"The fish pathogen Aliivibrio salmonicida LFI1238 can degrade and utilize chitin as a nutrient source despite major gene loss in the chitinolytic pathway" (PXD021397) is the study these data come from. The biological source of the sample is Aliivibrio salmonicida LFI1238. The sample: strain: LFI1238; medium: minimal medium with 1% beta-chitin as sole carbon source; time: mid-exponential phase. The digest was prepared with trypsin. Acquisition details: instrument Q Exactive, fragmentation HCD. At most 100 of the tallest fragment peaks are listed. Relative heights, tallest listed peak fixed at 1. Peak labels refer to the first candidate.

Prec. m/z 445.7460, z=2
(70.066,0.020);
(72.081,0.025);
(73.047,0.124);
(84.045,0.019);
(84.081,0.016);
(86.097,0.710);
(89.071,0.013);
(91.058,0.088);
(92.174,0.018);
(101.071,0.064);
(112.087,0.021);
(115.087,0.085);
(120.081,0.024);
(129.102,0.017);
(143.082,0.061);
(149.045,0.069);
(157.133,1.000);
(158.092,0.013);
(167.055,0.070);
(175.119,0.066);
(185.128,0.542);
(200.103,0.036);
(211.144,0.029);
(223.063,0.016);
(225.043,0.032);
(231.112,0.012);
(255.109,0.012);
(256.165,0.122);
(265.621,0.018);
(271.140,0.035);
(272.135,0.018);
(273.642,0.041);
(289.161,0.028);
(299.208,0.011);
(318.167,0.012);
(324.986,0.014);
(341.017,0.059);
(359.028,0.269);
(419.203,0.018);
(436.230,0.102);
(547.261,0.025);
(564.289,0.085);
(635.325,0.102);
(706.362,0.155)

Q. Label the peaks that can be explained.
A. 175.119 (y1) | 289.161 (y2) | 436.230 (y3) | 564.289 (y4) | 635.325 (y5) | 318.167 (y5^2) | 706.362 (y6) | 185.128 (b2) | 256.165 (b3) | 158.092 (y1-NH3) | 272.135 (y2-NH3) | 419.203 (y3-NH3) | 547.261 (y4-NH3) | 157.133 (a2) | 115.087 (int. AA-CO) | 143.082 (int. AA) | 200.103 (int. AQ) | 271.140 (int. AAQ) | 84.045 (immonium Q-NH3) | 86.097 (immonium L/I) | 101.071 (immonium Q) | 112.087 (immonium R-NH3) | 120.081 (immonium F)

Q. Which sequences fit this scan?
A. ALAAQFNR
How sure: 99%

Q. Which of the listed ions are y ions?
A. y1, y2, y3, y4, y5 and y6.

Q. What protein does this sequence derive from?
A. Transketolase (tktA, B6EMW0), residues 132 to 139.